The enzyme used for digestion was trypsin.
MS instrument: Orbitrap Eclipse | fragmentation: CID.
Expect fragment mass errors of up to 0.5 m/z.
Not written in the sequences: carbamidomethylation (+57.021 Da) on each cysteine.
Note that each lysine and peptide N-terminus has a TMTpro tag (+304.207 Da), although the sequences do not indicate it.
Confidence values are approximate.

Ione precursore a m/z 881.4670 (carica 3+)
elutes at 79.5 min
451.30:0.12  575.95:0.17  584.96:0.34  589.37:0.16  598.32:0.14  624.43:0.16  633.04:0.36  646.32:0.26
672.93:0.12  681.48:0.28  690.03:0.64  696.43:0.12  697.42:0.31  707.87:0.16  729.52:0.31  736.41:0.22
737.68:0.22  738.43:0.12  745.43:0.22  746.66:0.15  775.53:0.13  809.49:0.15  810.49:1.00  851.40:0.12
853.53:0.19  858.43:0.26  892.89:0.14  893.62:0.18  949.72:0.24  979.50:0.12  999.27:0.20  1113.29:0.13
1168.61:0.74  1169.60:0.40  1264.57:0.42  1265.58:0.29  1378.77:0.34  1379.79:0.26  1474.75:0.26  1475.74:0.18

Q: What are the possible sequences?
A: GQVFDQNGNPLPNVIVEVQDR
Conf.: firm

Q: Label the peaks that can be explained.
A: [(575.95, "y10-H2O 2+ or b8 2+"), (584.96, "y10 2+"), (589.37, "b3"), (646.32, "y5"), (681.48, "b10 2+"), (690.03, "y12 2+"), (736.41, "b4"), (745.43, "y6"), (775.53, "y14 2+"), (851.40, "b5"), (858.43, "y7"), (892.89, "b14 2+"), (949.72, "b15 2+"), (979.50, "b6"), (999.27, "b16 2+"), (1113.29, "b18 2+"), (1168.61, "y10"), (1169.60, "y10 M+1"), (1264.57, "b9"), (1265.58, "b9 M+1"), (1378.77, "y12"), (1379.79, "y12 M+1"), (1474.75, "b11"), (1475.74, "b11 M+1")]

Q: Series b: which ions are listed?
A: b3, b4, b5, b6, b9, b10, b11, b14, b15, b16 and b18.

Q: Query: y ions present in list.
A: y5, y6, y7, y10, y12 and y14.

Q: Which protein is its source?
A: Carboxypeptidase M (CPM, P14384), residues 317 to 337.